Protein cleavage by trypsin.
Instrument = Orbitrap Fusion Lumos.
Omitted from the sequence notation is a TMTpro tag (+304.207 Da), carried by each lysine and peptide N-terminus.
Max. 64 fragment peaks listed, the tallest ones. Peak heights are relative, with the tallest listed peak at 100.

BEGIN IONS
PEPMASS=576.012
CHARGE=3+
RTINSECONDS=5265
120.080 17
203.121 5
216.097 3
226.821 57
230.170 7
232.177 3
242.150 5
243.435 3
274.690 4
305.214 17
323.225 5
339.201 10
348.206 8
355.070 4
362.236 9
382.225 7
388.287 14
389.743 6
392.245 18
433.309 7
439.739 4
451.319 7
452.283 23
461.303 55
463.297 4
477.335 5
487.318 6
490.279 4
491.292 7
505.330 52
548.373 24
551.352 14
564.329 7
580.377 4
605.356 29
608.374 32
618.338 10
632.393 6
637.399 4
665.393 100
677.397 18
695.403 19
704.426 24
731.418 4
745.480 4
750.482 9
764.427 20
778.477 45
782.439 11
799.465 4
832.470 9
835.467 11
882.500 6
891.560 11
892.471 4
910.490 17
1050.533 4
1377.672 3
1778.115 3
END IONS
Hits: {"FVNILMVD(-18.01)GK": 0.90}
Modified residues: dehydration on D8 | Formula: C68[13C]14H134N14[15N]4O19S | Theoretical neutral mass: 1725.0144 Da | Intensity explained: 38% | Backbone bonds with an ion: 8 of 9 | Order not fixed by the main ion series: D8-G9
Peak assignments: [(665.39, "b3"), (778.48, "b4"), (605.36, "y3"), (704.43, "y4"), (452.28, "b1"), (120.08, "immonium F"), (305.21, "cleaved tag"), (551.35, "b2"), (891.56, "b5"), (835.47, "y5"), (750.48, "a4"), (451.32, "y1"), (433.31, "y1-H2O"), (637.40, "a3")]